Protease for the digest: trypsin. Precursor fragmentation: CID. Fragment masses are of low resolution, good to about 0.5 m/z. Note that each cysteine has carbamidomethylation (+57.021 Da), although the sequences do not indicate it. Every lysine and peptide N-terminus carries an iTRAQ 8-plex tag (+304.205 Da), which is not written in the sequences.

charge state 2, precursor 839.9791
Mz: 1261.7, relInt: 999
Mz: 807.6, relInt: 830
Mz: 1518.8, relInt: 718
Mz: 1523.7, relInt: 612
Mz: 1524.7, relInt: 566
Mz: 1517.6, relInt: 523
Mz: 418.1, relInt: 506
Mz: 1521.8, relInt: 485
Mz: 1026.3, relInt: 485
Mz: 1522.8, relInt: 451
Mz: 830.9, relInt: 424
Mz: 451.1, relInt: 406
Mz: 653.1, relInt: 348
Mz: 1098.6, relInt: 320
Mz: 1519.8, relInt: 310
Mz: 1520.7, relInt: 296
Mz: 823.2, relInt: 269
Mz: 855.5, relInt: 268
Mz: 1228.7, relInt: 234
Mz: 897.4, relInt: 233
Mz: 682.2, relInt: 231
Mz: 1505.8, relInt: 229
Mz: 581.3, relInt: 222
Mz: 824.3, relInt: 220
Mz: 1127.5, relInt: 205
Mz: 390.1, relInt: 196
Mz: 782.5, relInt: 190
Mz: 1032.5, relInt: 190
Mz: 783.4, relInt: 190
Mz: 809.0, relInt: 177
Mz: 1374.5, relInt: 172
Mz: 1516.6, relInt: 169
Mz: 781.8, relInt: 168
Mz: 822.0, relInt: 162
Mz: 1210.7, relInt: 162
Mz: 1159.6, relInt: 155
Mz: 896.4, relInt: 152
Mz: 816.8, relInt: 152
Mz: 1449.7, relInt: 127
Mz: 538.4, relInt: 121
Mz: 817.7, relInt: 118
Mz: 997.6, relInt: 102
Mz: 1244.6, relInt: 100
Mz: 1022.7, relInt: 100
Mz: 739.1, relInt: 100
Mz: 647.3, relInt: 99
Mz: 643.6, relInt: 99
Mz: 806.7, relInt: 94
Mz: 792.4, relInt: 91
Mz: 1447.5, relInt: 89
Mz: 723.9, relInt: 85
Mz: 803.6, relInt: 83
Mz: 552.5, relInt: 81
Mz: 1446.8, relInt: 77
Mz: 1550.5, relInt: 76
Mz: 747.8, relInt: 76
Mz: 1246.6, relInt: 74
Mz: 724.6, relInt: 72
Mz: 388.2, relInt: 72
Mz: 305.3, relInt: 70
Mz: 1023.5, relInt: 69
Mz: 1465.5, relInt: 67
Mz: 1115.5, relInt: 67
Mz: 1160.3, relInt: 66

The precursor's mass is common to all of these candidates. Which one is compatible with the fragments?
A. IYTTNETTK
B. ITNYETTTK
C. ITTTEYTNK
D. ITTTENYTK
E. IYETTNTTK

Pick A, IYTTNETTK. Matches among the b and y ions: 16 for A, 9 for B, 5 for C, 7 for D and 10 for E.

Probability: 0.99
Fragment matches: y1 at 451.1, y3 at 653.1, y4 at 782.5, y5 at 896.4, y6 at 997.6, y7 at 1098.6, y8 at 1261.7, b1 at 418.1, b2 at 581.3, b3 at 682.2, b5 at 897.4, b6 at 1026.3, b7 at 1127.5, b8 at 1228.7, y8-17 at 1244.6, a1 at 390.1, prec-18^2 at 830.9